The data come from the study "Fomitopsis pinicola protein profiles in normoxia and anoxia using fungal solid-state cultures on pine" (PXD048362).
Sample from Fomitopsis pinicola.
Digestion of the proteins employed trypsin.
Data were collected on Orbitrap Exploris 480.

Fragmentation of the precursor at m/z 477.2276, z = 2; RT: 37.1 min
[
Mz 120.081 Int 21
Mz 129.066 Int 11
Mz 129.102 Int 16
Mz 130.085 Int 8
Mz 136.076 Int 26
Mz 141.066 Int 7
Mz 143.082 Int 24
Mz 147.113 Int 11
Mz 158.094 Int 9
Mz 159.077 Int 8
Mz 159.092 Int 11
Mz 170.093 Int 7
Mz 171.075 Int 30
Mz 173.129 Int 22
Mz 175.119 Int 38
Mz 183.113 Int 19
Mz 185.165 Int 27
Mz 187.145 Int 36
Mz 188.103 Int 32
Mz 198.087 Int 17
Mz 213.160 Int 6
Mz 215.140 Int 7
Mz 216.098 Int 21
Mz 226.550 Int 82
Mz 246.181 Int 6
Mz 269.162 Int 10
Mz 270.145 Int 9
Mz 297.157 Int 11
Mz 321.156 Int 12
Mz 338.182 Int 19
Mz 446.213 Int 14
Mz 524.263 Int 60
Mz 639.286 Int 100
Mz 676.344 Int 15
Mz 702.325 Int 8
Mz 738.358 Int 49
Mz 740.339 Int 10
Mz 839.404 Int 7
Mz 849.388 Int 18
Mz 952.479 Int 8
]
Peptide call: NTVDWYR - confident
Modifications: none
Chemical formula: C43H60N12O13
Error: +0.4 ppm
Share of listed intensity explained: 49%
Cleavages seen: 6 of 6
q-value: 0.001
Explained peaks:
| m/z | ion |
|---|---|
| 136.076 | imm. Y |
| 158.094 | y1-NH3 |
| 159.092 | imm. W |
| 175.119 | y1 |
| 188.103 | a2 |
| 198.087 | b2-H2O |
| 216.098 | b2 |
| 297.157 | b3-H2O |
| 321.156 | y2-NH3 |
| 338.182 | y2 |
| 524.263 | y3 |
| 639.286 | y4 |
| 738.358 | y5 |
| 839.404 | y6 |